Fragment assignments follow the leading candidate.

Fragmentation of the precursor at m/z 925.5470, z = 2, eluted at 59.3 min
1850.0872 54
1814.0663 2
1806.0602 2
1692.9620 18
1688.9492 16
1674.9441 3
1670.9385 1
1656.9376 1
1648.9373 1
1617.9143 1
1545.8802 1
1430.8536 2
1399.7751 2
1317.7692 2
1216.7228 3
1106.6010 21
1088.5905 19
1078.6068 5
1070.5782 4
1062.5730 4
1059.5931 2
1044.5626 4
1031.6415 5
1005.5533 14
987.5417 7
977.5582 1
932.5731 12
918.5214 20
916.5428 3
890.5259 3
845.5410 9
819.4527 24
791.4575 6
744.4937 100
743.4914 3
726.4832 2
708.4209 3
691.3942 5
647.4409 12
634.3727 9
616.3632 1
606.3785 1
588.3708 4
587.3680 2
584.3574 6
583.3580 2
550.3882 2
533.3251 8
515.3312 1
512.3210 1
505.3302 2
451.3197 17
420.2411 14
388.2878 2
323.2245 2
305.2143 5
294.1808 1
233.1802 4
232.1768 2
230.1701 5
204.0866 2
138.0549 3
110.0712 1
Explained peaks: y1 +K(+304.21) (451.3197) | y2 +V (550.3882) | y3 +P (647.4409) | y4 +P (744.4937) | y5 +T (845.5410) | y6 +S (932.5731) | y7 +V (1031.6415) | y9 +GQ (1216.7228) | y10 +T (1317.7692) | y11 +L (1430.8536) | b1 +(+304.21)-D (420.2411) | b2 +L (533.3251) | b3 +T (634.3727) | b4 +G (691.3942) | b5 +Q (819.4527) | b6 +V (918.5214) | b7 +S (1005.5533) | b8 +T (1106.6010) | b11 +PPV (1399.7751) | y4-H2O (726.4832) | b3-H2O (616.3632) | b7-H2O (987.5417) | b8-H2O (1088.5905) | a2 (505.3302) | a3 (606.3785) | a5 (791.4575) | a6 (890.5259) | a7 (977.5582) | a8 (1078.6068) | precursor-H2O^2 (916.5428) | precursor (1850.0872) | internal PPV (294.1808) | cleaved tag (305.2143)
Ranking:
1) (+304.21)-DLTGQVSTPPVK(+304.21) [confident]
Formula: C70[13C]14H142N16[15N]4O25 | Calculated mass: 1849.0806 Da | Precursor error: -0.6 ppm | Bonds covered: 11 of 11 | From protein: Microtubule-associated protein 1B (Map1b, P15205) | Position in protein: 520-531 | Species: Rattus norvegicus

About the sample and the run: The sample derives from Rattus norvegicus. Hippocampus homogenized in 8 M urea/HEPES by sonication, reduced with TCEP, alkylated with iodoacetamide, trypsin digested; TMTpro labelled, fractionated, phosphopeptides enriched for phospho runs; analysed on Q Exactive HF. Sample conditions: material: hippocampus; time: aged (70 weeks old at start); tmt mix: ethanol gavage and water gavage rats; fraction: 6. The proteins had been digested by trypsin. The instrument in this experiment was Q Exactive HF.